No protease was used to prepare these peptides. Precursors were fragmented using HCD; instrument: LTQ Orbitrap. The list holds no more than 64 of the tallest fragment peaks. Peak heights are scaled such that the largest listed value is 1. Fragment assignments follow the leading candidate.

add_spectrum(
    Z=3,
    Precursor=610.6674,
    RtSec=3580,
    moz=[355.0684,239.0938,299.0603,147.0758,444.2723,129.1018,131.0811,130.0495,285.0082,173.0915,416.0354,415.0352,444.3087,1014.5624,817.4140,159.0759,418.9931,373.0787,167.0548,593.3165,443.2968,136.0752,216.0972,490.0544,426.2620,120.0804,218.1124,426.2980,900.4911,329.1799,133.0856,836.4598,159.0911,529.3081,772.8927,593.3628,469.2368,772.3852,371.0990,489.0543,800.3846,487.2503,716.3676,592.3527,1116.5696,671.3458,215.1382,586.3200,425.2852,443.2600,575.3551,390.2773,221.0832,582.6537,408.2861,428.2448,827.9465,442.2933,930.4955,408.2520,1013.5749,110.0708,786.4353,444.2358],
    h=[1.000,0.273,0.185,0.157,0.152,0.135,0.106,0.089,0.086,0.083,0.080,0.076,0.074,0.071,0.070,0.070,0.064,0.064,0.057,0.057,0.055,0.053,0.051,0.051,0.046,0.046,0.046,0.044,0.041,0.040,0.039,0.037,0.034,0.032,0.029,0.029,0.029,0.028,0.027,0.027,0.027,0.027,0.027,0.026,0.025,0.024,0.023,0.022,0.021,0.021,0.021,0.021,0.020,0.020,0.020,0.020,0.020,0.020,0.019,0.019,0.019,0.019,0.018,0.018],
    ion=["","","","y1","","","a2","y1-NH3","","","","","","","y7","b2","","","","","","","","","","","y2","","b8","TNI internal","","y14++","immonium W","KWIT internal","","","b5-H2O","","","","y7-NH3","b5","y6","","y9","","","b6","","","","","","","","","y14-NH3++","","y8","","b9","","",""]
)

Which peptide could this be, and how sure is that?
SATNIVKWITKQQNAQ
How sure: very strong
Alternative assignments: nothing close

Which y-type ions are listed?
y1, y2, y6, y7, y8, y9 and y14.

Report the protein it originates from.
Alpha-2-macroglobulin (A2M, P01023), residues 1230 to 1245.

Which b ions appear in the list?
b2, b5, b6, b8 and b9.